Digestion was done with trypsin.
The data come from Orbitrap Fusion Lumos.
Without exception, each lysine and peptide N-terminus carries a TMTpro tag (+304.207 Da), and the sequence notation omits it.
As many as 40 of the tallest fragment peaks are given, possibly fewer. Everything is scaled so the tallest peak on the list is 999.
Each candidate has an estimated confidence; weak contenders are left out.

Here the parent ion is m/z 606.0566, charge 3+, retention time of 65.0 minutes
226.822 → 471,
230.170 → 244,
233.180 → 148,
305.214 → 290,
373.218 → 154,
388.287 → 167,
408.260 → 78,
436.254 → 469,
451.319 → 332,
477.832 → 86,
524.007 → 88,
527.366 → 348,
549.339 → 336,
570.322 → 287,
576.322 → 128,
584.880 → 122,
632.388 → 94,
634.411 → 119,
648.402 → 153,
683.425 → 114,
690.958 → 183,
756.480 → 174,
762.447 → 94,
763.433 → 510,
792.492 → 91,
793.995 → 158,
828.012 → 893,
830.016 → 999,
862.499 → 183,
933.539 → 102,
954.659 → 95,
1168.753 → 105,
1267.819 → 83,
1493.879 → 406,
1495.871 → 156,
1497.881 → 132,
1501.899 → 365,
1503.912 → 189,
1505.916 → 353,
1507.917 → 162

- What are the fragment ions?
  {"305.214": "cleaved tag", "408.260": "a1", "436.254": "b1", "451.319": "y1", "477.832": "y3^2", "527.366": "y4^2", "549.339": "b2", "584.880": "y5^2", "634.411": "y6^2", "648.402": "b3", "683.425": "b7^2", "690.958": "y7^2", "763.433": "b4", "862.499": "b5", "933.539": "b6", "954.659": "y3", "1168.753": "y5", "1267.819": "y6"}

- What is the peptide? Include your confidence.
  * MIVDVAKK	99%

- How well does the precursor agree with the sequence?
  Calculated m/z: 606.0564; error: +0.3 ppm.

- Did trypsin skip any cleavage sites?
  The number of missed sites is 1: after K7.